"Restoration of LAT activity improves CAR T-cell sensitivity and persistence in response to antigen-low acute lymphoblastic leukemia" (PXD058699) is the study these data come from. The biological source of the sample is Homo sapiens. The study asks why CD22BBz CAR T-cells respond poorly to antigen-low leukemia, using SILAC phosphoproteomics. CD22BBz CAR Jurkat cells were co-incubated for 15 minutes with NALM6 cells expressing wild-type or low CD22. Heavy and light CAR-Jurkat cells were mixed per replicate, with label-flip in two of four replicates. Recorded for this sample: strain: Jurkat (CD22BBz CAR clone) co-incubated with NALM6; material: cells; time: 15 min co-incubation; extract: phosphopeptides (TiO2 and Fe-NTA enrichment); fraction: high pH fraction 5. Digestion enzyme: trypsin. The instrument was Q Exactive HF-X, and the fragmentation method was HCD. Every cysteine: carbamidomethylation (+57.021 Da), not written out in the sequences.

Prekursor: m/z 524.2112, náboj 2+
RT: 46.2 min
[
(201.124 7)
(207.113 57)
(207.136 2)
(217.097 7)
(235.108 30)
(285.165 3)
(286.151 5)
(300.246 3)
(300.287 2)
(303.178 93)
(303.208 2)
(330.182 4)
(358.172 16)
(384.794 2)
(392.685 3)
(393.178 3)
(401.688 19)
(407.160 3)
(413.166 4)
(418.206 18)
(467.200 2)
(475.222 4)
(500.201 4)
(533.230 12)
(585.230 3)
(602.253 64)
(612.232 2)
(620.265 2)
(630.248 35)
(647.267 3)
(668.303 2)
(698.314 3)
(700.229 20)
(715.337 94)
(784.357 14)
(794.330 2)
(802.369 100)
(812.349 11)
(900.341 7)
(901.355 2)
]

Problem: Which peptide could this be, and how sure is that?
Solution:
  FSLS[Phospho]DDQR - 0.99

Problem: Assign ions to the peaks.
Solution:
ion	m/z
internal-SL	201.124
a2	207.113
b2-H2O	217.097
b2	235.108
y2-H2O	285.165
y2-NH3	286.151
y2	303.178
b3-H2O	330.182
y6-H3PO4(2+)	358.172
y7-H3PO4(2+)	401.688
y6(2+)	407.160
y3	418.206
p-H3PO4(2+)	475.222
y4	533.230
y5-H3PO4	602.253
b6-H3PO4	647.267
y5	700.229
y6-H3PO4	715.337
y7-H3PO4	802.369
y7	900.341

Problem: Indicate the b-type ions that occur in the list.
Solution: b2.

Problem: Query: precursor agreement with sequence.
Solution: Calculation gives m/z 524.2108, hence an error of +0.8 ppm.

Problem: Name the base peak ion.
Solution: The m/z 802.369 peak is y7-H3PO4, meaning the last 7 residues (SLSDDQR), charge 1+ after loss of phosphoric acid.

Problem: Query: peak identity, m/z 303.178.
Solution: Peak at m/z 303.178, assigned y2: the last 2 residues (QR), charge 1+.